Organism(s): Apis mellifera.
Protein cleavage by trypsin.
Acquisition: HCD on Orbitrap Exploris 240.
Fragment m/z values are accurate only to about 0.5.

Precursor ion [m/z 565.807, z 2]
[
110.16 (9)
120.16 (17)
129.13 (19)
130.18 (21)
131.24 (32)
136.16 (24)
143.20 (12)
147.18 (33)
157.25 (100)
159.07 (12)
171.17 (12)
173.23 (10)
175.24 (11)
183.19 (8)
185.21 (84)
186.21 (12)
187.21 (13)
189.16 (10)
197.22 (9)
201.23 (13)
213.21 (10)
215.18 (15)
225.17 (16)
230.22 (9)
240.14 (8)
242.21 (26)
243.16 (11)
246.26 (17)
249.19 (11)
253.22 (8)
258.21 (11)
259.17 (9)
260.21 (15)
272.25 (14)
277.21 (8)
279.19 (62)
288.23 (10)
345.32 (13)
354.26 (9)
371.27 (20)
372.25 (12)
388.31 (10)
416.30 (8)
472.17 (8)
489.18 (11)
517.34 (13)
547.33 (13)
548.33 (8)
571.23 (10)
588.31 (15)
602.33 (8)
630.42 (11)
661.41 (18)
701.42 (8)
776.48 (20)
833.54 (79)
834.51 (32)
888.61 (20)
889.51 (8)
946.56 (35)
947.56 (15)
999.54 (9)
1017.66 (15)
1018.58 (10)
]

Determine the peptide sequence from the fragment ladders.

With m/z 565.807 and charge 2+, the precursor has a neutral mass of 1129.599 Da.

With water plus a proton (19.018) as the starting point, the y ladder from the C-terminus reads:
y1 147.18: +128.16 = K/Q
y2 246.26: +99.08 = V
y3 345.32: +99.06 = V
y5 547.33: +202.01 = a gap, perhaps A + M, or C + V, or D + S, or T + T
y6 661.41: +114.08 = N
y7 776.48: +115.07 = D
y8 833.54: +57.06 = G
y9 946.56: +113.02 = L/I
y10 1017.66: +71.10 = A
Final y -> MH+: 112.95 = L/I

So far the sequence reads LALGDN(202.01 Da)VV(K/Q), with masses in place of the unread parts. Leu and Ile weigh the same, so both are written L.

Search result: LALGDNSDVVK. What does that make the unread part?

202.01 Da is SD, whose residues add up to 202.059.
Total: 1129.598 Da calculated, 1129.599 Da from the precursor.

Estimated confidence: very high, 99%
Peaks accounted for: 157.25: a2, 185.21: b2, 833.54: y8, 946.56: y9, 147.18: y1, 834.51: y8 M+1, 130.18: y1-NH3, 776.48: y7, 129.13: y1-H2O, 661.41: y6, 246.26: y2, 1017.66: y10, 947.56: y9 M+1, 345.32: y3, 547.33: y5, 1018.58: y10 M+1, 999.54: y10-H2O